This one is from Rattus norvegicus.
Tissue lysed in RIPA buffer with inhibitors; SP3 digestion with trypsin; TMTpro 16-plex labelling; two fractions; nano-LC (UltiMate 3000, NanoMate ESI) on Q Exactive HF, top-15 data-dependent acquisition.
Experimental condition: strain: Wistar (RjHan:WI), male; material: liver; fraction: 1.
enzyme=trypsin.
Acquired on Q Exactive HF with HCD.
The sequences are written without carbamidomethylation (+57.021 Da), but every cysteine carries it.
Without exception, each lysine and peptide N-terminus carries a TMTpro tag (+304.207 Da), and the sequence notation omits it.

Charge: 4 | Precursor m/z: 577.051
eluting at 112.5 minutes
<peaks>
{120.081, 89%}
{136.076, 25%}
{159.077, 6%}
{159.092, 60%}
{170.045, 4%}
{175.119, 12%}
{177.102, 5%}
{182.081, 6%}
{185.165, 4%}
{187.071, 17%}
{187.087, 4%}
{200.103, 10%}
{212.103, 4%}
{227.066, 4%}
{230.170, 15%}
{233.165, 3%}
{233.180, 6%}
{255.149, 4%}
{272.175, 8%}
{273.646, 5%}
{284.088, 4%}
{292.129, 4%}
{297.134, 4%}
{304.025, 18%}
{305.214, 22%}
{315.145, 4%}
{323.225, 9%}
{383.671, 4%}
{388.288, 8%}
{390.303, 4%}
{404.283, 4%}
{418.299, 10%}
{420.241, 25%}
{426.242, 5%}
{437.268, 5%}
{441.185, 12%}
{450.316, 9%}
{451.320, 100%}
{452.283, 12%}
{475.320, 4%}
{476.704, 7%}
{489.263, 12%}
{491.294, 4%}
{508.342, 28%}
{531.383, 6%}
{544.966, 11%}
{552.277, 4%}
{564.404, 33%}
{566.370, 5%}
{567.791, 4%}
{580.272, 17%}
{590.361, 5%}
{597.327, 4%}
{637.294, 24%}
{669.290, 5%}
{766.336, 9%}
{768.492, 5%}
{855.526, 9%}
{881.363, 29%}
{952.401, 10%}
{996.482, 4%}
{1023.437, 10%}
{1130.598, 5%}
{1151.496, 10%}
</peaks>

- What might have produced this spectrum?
  DCGEDAAQWISGFLK
Assignment confidence: 99%

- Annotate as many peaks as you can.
  451.320 y1 +K, 564.404 y2 +L, 768.492 y4 +GF, 855.526 y5 +S, 420.241 b1 +D, 580.272 b2 +C, 637.294 b3 +G, 766.336 b4 +E, 881.363 b5 +D, 952.401 b6 +A, 1023.437 b7 +A, 1151.496 b8 +Q, 552.277 a2, 159.077 internal GE-CO, 187.071 internal GE, 200.103 internal AQ, 292.129 internal SGF, 315.145 internal QW, 120.081 imm. F, 159.092 imm. W, 305.214 tag ion

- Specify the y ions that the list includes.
  y1, y2, y4 and y5.